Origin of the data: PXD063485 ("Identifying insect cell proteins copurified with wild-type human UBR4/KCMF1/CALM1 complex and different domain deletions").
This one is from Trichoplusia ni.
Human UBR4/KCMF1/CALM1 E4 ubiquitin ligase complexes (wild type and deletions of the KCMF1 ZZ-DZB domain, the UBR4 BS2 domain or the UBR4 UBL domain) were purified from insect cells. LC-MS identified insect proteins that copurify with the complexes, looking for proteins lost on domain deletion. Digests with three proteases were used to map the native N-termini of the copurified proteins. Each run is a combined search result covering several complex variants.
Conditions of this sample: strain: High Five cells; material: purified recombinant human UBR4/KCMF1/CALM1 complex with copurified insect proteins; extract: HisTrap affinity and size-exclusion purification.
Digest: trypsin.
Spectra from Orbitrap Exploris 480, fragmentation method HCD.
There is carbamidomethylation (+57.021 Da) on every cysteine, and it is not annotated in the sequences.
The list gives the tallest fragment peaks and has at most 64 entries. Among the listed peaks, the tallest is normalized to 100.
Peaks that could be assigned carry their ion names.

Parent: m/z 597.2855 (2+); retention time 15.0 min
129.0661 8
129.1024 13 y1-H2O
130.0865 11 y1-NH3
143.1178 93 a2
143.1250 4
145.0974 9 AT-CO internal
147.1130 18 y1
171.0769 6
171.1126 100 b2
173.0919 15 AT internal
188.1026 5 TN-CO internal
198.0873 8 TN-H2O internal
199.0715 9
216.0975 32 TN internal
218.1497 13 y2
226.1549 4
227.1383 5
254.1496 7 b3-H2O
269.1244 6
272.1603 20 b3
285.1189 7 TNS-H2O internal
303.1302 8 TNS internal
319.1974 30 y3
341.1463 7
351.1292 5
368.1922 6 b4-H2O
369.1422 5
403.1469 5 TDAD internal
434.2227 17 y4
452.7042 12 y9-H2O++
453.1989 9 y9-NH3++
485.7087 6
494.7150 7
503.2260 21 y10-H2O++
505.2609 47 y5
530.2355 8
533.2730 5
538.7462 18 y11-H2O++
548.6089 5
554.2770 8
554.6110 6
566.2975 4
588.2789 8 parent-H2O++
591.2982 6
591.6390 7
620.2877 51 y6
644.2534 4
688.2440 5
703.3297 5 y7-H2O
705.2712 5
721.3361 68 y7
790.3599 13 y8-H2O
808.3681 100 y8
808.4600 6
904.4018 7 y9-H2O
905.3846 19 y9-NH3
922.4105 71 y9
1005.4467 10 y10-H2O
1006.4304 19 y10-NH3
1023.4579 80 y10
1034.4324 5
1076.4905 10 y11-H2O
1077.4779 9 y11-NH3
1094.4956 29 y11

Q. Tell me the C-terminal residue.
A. Residue: lysine (K).

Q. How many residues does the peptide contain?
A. Its length is 12 residues.

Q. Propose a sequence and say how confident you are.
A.
  VATNSTDADTAK (confidence 0.99)

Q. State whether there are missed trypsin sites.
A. Zero missed sites.

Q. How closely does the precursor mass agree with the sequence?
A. Theoretical m/z 597.2859; mass error -0.6 ppm.

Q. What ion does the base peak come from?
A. The peak at m/z 808.3681 belongs to y8, i.e. the last 8 residues (STDADTAK), charge 1+.